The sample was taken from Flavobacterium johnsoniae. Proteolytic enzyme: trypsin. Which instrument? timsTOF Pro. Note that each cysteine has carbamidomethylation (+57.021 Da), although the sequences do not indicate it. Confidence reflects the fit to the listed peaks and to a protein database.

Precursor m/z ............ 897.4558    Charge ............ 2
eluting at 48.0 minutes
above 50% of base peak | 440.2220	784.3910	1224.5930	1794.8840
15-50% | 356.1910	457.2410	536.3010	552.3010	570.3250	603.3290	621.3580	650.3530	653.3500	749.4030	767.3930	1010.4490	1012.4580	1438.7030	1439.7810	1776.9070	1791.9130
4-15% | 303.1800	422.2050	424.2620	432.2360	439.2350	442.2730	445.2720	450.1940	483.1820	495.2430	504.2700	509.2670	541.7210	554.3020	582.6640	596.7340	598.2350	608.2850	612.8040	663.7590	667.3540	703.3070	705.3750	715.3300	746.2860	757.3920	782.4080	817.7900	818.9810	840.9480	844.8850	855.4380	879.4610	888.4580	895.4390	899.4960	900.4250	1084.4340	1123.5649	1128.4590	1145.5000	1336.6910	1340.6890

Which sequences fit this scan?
{"NLQTITLDNMNFEIK": 0.99}

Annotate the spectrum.
536.30 → y4
650.35 → y5
895.44 → y7
1010.45 → y8
1123.56 → y9
1224.59 → y10
612.80 → y10^2
1438.70 → y12
356.19 → b3
457.24 → b4
570.33 → b5
899.50 → b8
439.24 → b4-H2O
440.22 → b4-NH3
653.35 → b6-H2O
888.46 → precursor-H2O^2

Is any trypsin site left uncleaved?
There are none.

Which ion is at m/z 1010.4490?
The signal at m/z 1010.4490 corresponds to y8, namely the last 8 residues (DNMNFEIK), charge 1+.

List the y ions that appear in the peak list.
y4, y5, y7, y8, y9, y10 and y12.